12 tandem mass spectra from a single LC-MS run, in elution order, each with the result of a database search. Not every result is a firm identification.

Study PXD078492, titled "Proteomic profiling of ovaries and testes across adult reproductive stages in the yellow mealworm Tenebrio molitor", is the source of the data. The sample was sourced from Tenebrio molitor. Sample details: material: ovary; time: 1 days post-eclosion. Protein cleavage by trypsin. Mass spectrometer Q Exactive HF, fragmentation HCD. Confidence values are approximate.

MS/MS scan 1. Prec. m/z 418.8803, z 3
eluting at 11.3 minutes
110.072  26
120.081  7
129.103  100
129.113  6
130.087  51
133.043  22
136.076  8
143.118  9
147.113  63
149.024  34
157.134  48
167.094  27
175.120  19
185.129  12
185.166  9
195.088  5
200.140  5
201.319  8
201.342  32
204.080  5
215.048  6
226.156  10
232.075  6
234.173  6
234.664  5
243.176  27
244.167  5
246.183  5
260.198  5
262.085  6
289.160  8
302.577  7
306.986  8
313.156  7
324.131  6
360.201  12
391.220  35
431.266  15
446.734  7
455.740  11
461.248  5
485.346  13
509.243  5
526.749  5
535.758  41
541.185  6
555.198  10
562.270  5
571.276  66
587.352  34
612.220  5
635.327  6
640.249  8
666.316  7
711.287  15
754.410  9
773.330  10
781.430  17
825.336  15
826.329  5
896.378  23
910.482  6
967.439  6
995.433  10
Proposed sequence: LAC[Carbamidomethyl]EH[Carbamidomethyl]GVAGGVK
Match confidence: likely
Precursor neutral mass: 1253.619 Da
Fragment ions: 129.103 y1-H2O; 571.276 y11^2; 147.113 y1; 130.087 y1-NH3; 157.134 a2; 535.758 y10^2; 391.220 y8^2; 587.352 y7; 110.072 imm. H; 133.043 imm. C(cam); 781.430 y8; 431.266 y5; 185.129 b2; 455.740 y9^2; 555.198 int(AC[Carbamidomethyl]EH[Carbamidomethyl]); 446.734 y9-H2O^2; 910.482 y9; 324.131 int(EH[Carbamidomethyl]); 541.185 int(C[Carbamidomethyl]EH[Carbamidomethyl]G); 232.075 int(AC[Carbamidomethyl]); 246.183 y2; 526.749 y10-H2O^2; 562.270 y11-H2O^2; 204.080 int(AC[Carbamidomethyl]-CO)

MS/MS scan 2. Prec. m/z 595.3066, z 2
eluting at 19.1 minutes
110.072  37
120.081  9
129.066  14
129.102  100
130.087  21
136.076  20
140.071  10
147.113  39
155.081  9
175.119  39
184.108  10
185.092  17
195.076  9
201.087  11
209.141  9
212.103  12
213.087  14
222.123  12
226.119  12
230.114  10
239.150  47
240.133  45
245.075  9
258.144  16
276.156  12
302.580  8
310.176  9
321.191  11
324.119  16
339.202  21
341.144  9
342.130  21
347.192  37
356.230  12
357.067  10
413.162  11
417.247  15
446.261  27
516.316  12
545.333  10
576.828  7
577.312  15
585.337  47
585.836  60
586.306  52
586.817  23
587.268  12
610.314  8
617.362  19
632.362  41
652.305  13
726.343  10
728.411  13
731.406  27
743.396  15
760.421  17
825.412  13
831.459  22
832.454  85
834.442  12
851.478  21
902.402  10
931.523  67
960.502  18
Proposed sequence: QTEAQSVVAEK
Match confidence: near certain
Molecular formula: C49H84N14O20
Backbone bonds with an ion: 9 of 10
Species: Tenebrio molitor
Precursor neutral mass: 1188.599 Da
Peptide ends: one end was not made by the enzyme
Fragment ions: 129.102 y1-H2O; 586.306 parent-H2O^2; 632.362 y6; 147.113 y1; 347.192 y3; 446.261 y4; 831.459 y8; 130.087 y1-NH3; 342.130 b3-NH3; 960.502 y9; 760.421 y7; 258.144 y2-H2O; 743.396 y7-NH3; 213.087 b2-NH3; 825.412 b8-H2O; 212.103 b2-H2O; 276.156 y2; 545.333 y5; 726.343 b7-H2O; 230.114 b2; 341.144 b3-H2O

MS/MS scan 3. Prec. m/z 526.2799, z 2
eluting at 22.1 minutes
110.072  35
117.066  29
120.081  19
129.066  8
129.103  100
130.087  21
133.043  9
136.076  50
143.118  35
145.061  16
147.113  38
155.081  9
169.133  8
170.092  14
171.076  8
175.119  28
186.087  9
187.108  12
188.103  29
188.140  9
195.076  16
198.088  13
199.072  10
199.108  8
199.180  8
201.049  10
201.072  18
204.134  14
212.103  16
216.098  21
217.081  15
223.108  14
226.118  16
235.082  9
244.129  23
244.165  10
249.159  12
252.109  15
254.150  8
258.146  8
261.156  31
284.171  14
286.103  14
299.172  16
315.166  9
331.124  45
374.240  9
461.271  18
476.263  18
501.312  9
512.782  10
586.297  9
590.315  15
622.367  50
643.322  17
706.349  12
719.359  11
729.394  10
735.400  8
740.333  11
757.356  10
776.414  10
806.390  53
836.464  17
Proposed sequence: [Carbamidomethyl]-SADVPGLAHK
Match confidence: very likely
Molecular formula: C45H74N14O15
Backbone bonds with an ion: 6 of 9
Species: Tenebrio molitor
Precursor neutral mass: 1050.545 Da
Fragment ions: 129.103 y1-H2O; 622.367 y6; 331.124 b3; 147.113 y1; 110.072 imm. H; 117.066 a1; 188.103 a2; 130.087 y1-NH3; 216.098 b2; 476.263 int(PGLAH); 836.464 y8; 145.061 b1; 284.171 y2; 198.088 b2-H2O; 254.150 int(VPG)

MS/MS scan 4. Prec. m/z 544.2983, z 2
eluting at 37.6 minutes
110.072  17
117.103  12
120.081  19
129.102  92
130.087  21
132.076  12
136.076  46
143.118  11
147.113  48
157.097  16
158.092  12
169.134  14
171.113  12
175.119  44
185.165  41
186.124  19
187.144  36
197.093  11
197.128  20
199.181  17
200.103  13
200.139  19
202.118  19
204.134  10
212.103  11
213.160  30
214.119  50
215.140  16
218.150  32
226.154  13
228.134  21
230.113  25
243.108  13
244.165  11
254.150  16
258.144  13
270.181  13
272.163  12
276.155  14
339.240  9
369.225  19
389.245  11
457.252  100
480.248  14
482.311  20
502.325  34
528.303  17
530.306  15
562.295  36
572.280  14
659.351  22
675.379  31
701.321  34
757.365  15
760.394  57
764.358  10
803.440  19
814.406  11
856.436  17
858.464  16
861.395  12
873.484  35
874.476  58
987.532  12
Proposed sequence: VNITENQIR with an M+1 precursor
Match confidence: near certain
Molecular formula: C45H79N15O16
Backbone bonds with an ion: 6 of 8
Species: Tenebrio molitor
Precursor neutral mass: 1086.582 Da (M+1 peak)
Fragment ions: 760.394 y6; 214.119 b2; 175.119 y1; 873.484 y7; 659.351 y5; 186.124 a2; 530.306 y4; 158.092 y1-NH3; 987.532 y8; 197.093 b2-NH3

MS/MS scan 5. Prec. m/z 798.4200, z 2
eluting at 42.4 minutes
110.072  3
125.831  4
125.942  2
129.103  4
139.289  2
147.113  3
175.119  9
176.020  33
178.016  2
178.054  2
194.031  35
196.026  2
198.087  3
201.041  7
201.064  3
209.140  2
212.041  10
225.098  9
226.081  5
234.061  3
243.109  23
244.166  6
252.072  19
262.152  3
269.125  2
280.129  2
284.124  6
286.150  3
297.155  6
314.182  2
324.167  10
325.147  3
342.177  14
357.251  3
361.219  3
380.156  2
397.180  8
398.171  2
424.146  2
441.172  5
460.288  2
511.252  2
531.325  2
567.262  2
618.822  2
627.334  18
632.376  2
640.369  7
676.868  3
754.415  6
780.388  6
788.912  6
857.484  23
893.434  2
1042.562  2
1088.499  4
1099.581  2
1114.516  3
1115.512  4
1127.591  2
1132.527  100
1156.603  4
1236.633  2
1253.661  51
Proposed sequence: QNVPGGGQPQTAVVSR with an M+1 precursor
Match confidence: near certain
Molecular formula: C66H111N23O23
Backbone bonds with an ion: 12 of 15
Species: Tenebrio molitor
Precursor neutral mass: 1594.825 Da (M+1 peak)
Fragment ions: 1253.661 y13; 243.109 b2; 857.484 y8; 627.334 y13^2; 342.177 b3; 324.167 b3-H2O; 175.119 y1; 225.098 b2-H2O; 397.180 int(PGGGQ); 788.912 parent-H2O^2; 226.081 b2-NH3; 1156.603 y12; 325.147 b3-NH3; 361.219 y3; 262.152 y2; 676.868 y14^2; 1236.633 y13-NH3; 460.288 y4; 1099.581 y11; 531.325 y5; 632.376 y6; 1042.562 y10; 618.822 y13-NH3^2; 314.182 a3; 269.125 int(PGGG)

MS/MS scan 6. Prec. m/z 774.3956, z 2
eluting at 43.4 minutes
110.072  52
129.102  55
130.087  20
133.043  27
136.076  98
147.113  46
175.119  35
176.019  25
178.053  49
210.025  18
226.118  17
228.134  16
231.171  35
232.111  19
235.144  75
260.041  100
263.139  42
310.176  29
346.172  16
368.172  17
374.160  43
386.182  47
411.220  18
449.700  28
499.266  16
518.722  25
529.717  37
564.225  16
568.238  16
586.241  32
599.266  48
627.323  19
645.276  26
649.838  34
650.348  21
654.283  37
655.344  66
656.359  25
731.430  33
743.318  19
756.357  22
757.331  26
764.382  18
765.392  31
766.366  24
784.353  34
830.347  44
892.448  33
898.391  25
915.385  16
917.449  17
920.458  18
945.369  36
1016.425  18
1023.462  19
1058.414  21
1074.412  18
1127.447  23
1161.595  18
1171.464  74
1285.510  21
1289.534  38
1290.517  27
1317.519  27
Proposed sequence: FTHLQHQPFTYK with an M+1 precursor
Match confidence: near certain
Molecular formula: C74H103N19O18
Backbone bonds with an ion: 9 of 11
Precursor neutral mass: 1546.777 Da (M+1 peak)
Fragment ions: 136.076 imm. Y; 655.344 y5; 129.102 y1-H2O; 110.072 imm. H; 386.182 b3; 147.113 y1; 649.838 y10^2; 892.448 b7; 765.392 b6 M+1; 310.176 y2; 766.366 y6-NH3; 130.087 y1-NH3; 627.323 b5; 764.382 b6; 1161.595 y9; 411.220 y3; 920.458 y7; 368.172 b3-H2O; 499.266 b4

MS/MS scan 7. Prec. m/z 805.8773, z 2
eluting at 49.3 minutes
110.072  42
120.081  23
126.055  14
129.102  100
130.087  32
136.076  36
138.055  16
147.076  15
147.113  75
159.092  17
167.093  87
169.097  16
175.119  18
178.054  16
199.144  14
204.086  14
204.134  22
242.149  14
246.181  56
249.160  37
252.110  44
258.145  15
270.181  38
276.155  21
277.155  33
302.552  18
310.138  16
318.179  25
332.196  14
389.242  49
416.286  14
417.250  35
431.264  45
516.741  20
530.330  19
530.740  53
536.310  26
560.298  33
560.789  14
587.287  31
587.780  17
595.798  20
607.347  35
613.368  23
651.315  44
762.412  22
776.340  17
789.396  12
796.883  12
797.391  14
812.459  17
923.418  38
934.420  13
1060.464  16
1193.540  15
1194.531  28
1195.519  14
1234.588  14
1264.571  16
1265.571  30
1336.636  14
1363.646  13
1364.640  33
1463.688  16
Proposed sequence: H[Carbamidomethyl]GGPNQQFHLQYQ
Match confidence: long shot
Precursor neutral mass: 1609.740 Da
Fragment ions: 167.093 a1; 530.740 b9^2; 651.315 b11^2; 252.110 b2; 110.072 imm. H; 923.418 b8; 136.076 imm. Y; 587.287 b10^2; 120.081 imm. F; 776.340 b7; 1060.464 b9; 310.138 y2; 147.076 y1; 797.391 parent-H2O^2 M+1; 796.883 parent-H2O^2

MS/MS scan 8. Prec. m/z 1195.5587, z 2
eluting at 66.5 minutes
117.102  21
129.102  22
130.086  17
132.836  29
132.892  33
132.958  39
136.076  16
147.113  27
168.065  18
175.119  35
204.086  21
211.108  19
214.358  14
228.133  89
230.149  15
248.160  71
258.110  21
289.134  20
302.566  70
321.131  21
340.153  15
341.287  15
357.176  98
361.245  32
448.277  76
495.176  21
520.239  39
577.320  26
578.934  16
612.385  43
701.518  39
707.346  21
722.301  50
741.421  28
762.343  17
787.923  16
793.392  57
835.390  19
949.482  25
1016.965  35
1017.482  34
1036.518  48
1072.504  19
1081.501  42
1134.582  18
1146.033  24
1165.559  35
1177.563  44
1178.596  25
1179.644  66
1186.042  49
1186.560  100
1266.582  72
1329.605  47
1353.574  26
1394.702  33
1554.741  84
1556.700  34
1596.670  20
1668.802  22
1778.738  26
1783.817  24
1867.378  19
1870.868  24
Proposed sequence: VQEYSDIC[Carbamidomethyl]KTESGVSEESLTK with an M+1 precursor
Match confidence: near certain
Molecular formula: C99H161N25O41S
Backbone bonds with an ion: 15 of 20
Species: Tenebrio molitor
Precursor neutral mass: 2389.103 Da (M+1 peak)
Fragment ions: 1186.560 parent-NH3^2; 357.176 b3; 228.133 b2; 1554.741 y14; 448.277 y4; 248.160 y2; 793.392 y7; 722.301 b6; 1186.042 parent-H2O^2; 1036.518 y10; 1081.501 y19^2; 520.239 b4; 1165.559 y11; 1016.965 y18^2; 1394.702 y13; 361.245 y3; 147.113 y1; 577.320 y5; 949.482 y9; 129.102 y1-H2O; 258.110 int(QE); 495.176 int(EYSD); 289.134 int(C[Carbamidomethyl]K); 835.390 b7; 211.108 b2-NH3; 1072.504 y19-H2O^2; 130.086 y1-NH3; 136.076 imm. Y; 230.149 y2-H2O; 340.153 b3-NH3

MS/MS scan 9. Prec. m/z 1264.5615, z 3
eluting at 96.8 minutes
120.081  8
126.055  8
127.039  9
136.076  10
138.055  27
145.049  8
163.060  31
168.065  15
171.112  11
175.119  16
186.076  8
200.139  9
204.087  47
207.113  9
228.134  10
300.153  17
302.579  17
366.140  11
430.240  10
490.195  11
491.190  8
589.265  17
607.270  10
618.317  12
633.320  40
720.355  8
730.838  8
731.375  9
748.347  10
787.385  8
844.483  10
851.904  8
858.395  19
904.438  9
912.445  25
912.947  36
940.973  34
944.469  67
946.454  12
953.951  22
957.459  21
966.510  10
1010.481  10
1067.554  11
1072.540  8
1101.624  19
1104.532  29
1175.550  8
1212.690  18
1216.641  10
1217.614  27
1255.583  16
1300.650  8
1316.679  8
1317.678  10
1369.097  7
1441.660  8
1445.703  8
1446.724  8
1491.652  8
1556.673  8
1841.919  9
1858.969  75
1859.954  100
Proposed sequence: LGEYNTETEQDC[Carbamidomethyl]SN[Deamidated]QLGFEIC[Carbamidomethyl]NNKPVDSEIER with an M+2 precursor
Match confidence: toss-up
Also possible: LGEYNTETEQDC[Carbamidomethyl]SNQ[Deamidated]LGFEIC[Carbamidomethyl]NNKPVDSEIER with an M+2 precursor, long shot; LGEYNTETEQDC[Carbamidomethyl]SNQLGFEIC[Carbamidomethyl]NNKPVDSEIER with an M+3 precursor, long shot
The 1 Da shift has two readings: isotope or deamidation.
Precursor neutral mass: 3790.663 Da (M+2 peak)
Fragment ions for the leading candidate: 944.469 y8; 633.320 y5; 953.951 y16^2; 300.153 b3; 175.119 y1; 171.112 b2; 136.076 imm. Y; 748.347 y6; 787.385 y13^2; 120.081 imm. F; 730.838 y12^2; 1300.650 y11; 1556.673 y26^2; 1175.550 y20^2; 851.904 y14^2

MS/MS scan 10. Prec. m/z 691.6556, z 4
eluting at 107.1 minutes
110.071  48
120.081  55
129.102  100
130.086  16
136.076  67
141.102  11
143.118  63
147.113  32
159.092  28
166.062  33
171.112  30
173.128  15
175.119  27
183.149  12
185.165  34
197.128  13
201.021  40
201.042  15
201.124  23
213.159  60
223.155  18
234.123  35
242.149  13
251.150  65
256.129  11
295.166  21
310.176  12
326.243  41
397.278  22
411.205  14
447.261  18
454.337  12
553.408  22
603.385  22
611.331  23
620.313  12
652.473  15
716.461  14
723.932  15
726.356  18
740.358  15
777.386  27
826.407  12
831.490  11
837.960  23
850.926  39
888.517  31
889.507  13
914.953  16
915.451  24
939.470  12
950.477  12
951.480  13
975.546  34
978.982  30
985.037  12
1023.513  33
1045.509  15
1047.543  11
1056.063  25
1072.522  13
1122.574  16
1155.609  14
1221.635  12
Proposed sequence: KLVLVVPDRPEISLDLSGDLSQLKK with an M+1 precursor
Match confidence: very likely
Molecular formula: C124H216N32O38
Backbone bonds with an ion: 10 of 24
Species: Tenebrio molitor
Precursor neutral mass: 2762.593 Da (M+1 peak)
Fragment ions: 129.102 y1-H2O; 975.546 y9; 147.113 y1; 888.517 y8; 1056.063 y19^2; 553.408 b5; 603.385 y5; 130.086 y1-NH3; 723.932 b13^2; 652.473 b6; 716.461 y6; 454.337 b4; 831.490 y7; 1047.543 y19-NH3^2

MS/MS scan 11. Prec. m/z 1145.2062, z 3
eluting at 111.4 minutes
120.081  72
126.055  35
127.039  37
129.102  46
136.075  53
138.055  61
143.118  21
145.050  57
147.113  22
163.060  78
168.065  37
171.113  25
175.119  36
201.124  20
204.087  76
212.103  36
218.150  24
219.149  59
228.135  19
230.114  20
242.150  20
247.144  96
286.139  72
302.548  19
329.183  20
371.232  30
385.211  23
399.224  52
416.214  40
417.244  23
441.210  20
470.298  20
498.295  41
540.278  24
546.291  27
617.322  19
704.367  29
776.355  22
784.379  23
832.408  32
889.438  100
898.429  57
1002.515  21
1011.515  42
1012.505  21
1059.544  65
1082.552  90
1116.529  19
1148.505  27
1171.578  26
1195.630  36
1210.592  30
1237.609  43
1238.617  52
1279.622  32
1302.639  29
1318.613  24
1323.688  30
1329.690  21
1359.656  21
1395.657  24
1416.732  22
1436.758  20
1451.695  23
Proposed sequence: ASAVSDNSFGIGGANLQGFTSGN[Deamidated]GYGLGGASAEAQAK with an M+1 precursor
Match confidence: likely
Also possible: ASAVSDN[Deamidated]SFGIGGANLQGFTSGNGYGLGGASAEAQAK with an M+1 precursor, long shot
Species: Tenebrio molitor
Precursor neutral mass: 3432.597 Da (M+1 peak)
Fragment ions for the leading candidate: 889.438 y10; 120.081 imm. F; 1059.544 y12; 136.075 imm. Y; 129.102 y1-H2O; 416.214 b5; 212.103 b3-H2O; 832.408 y9; 1279.622 y14; 704.367 y7; 546.291 y5; 218.150 y2; 417.244 y4; 1451.695 y16; 147.113 y1; 1002.515 y11; 201.124 y2-NH3; 230.114 b3; 329.183 b4; 228.135 int(GIG); 617.322 y6

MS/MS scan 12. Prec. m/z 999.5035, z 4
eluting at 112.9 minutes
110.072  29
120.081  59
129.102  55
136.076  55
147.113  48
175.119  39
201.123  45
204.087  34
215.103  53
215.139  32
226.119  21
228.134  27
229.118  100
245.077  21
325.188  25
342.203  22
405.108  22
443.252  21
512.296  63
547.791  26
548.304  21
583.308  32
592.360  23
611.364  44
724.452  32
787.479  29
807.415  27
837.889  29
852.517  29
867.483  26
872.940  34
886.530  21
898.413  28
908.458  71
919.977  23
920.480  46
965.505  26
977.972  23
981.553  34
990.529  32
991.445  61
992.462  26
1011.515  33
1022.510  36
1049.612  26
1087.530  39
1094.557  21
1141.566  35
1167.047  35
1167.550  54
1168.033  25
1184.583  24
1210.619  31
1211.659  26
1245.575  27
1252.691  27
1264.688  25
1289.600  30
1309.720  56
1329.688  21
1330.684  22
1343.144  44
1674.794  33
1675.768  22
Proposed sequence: VEITPISHIGYVPVAGSQKDDLPC[Carbamidomethyl]EFC[Carbamidomethyl]EQLVSHLR with an M+1 precursor
Match confidence: very likely
Molecular formula: C176H277N47O55S2
Backbone bonds with an ion: 12 of 34
Species: Tenebrio molitor
Precursor neutral mass: 3993.985 Da (M+1 peak)
Fragment ions: 229.118 b2; 512.296 y4; 120.081 imm. F; 1309.720 b12; 136.076 imm. Y; 201.123 a2; 611.364 y5; 1343.144 y23^2; 175.119 y1; 1141.566 y9; 981.553 y8; 1674.794 y13; 724.452 y6; 110.072 imm. H; 852.517 y7; 837.889 y13^2; 228.134 int(VAG); 325.188 int(PVAG); 1184.583 y31^3; 342.203 b3; 443.252 b4